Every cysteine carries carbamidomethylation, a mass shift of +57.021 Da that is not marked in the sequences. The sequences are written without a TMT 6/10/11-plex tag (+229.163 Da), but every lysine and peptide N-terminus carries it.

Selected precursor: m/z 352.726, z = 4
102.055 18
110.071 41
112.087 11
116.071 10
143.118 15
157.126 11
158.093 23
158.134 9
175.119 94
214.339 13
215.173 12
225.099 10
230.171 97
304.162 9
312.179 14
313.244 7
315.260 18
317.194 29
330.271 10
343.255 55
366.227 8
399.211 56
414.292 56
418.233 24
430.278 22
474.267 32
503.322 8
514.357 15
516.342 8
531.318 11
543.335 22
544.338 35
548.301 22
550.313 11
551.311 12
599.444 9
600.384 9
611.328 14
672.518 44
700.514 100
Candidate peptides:
* LKPHGLER: confident, 99%
PTMs: only the fixed ones | Monoisotopic mass: 1406.8764 Da | Cleavages seen: 6 of 7 | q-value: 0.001 | Protein match: Isoform 2 of GRB2-associated-binding protein 1 (GAB1, Q13480-2) | Protein positions: 537-544 | Organism: Homo sapiens | Order not shown by the fragments: G5-L6
Assigned peaks:
700.514 → b2
230.171 → intact tag
175.119 → y1
343.255 → b1
672.518 → a2
110.071 → immonium H
474.267 → y4
158.093 → y1-17
102.055 → immonium E
315.260 → a1
611.328 → y5
112.087 → immonium R-17
304.162 → y2

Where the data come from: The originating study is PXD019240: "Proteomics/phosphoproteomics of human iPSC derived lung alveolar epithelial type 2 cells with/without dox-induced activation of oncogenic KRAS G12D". The sample was taken from Homo sapiens. Conditions of this sample: strain: iPSC line with NKX2-1 GFP and SFTPC tdTomato reporters; material: iPSC-derived alveolar epithelial type 2 cells; genotype: doxycycline-inducible KRAS G12D in AAVS1; extract: whole proteome; tmt mix: doxycycline vs vehicle. The peptides come from proteins digested with trypsin. Spectra were acquired on Q Exactive HF-X. Fragment m/z values are singly charged equivalents where a charge could be assigned, and as recorded otherwise.